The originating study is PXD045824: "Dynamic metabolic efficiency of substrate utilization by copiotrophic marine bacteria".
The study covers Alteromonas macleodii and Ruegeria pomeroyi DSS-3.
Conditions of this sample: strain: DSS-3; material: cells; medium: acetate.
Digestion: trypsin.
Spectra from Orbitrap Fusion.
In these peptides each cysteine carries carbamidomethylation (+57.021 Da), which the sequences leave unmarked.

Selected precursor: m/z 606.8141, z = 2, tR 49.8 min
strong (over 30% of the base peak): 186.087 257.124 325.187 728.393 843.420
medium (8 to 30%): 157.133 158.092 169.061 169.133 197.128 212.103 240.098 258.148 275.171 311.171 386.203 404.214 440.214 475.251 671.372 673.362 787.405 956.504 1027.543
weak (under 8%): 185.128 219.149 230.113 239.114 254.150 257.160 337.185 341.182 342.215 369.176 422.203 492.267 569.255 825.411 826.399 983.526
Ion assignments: 186.09 = b2, 257.12 = b3, 843.42 = y8, 728.39 = y7, 325.19 = int. GPVA, 475.25 = y4, 956.50 = y9, 169.13 = int. PV-CO, 169.06 = b2-NH3, 671.37 = y6, 275.17 = y2, 386.20 = y3-H2O, 1027.54 = y10, 197.13 = int. PV, 258.15 = y2-NH3, 404.21 = y3, 157.13 = int. AL-CO, 240.10 = b3-NH3, 158.09 = a2, 257.16 = y2-H2O, 254.15 = int. GPV, 369.18 = int. DGPV, 185.13 = int. AL, 825.41 = y8-H2O, 239.11 = b3-H2O, 826.40 = y8-NH3
Peptide candidates:
- ANALDGPVAEQK 99%
Chemical formula: C51H85N15O19
Precursor error: -0.8 ppm
Protein: Oxidoreductase, short chain dehydrogenase/reductase family (SPO2692, Q5LQ04)
Position in protein: 191-202
Species: Ruegeria pomeroyi
Precursor neutral mass: 1211.614 Da
Order taken from the database: A1-N2, P7-V8, Q11-K12